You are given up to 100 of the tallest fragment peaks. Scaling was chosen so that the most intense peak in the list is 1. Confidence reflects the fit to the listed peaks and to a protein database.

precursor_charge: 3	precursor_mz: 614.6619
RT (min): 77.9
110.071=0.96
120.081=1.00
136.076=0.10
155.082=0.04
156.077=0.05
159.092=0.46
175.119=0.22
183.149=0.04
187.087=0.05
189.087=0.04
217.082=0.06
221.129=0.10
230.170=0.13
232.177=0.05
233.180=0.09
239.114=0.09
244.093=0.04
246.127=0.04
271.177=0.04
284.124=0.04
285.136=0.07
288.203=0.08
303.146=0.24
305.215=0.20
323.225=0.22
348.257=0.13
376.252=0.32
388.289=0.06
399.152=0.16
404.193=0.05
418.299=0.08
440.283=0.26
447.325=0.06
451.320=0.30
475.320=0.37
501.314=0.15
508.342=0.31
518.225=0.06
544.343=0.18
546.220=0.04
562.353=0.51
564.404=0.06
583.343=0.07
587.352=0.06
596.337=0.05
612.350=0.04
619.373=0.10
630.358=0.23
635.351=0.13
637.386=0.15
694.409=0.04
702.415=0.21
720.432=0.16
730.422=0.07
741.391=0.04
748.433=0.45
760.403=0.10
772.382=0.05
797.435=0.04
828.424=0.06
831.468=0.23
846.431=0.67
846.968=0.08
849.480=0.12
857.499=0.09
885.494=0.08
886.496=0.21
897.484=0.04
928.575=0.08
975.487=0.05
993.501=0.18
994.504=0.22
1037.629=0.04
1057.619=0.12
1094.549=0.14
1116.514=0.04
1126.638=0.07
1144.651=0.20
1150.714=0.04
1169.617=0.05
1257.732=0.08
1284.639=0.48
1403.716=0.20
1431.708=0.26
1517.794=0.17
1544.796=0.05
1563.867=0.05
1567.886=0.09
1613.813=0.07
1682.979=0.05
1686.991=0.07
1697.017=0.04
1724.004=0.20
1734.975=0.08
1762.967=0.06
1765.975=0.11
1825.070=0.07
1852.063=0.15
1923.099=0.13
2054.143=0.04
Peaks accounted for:
175.119,y1
288.203,y2
501.314,y4
630.358,y5
846.431,y7
993.501,y8
1094.549,y9
376.252,b1
475.320,b2
562.353,b3
748.433,b4
849.480,b5
271.177,y2-NH3
612.350,y5-H2O
741.391,y6-H2O
828.424,y7-H2O
975.487,y8-H2O
544.343,b3-H2O
730.422,b4-H2O
831.468,b5-H2O
348.257,a1
447.325,a2
720.432,a4
120.081,imm F
159.092,imm W
305.215,tag ion
Peptide call: [+304.2071]-AVSWTFSEENVIR (very strong)
PTMs: a TMTpro tag on the N-terminus
Formula: C77[13C]7H129N19[15N]2O25
Precursor mass error: -0.3 ppm
Intensity explained: 42%
Neutral mass: 1840.964 Da

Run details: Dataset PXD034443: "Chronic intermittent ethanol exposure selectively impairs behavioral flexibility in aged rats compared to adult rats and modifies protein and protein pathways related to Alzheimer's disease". In terms of species, the sample is from Rattus norvegicus. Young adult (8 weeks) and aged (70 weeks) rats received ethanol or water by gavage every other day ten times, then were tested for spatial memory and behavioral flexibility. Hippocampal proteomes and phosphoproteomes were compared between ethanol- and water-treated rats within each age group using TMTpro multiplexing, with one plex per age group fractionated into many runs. Sample details: material: hippocampus; time: aged (70 weeks old at start); tmt mix: ethanol gavage and water gavage rats; fraction: 3. Proteolysis was carried out with trypsin. Instrument used: Q Exactive HF.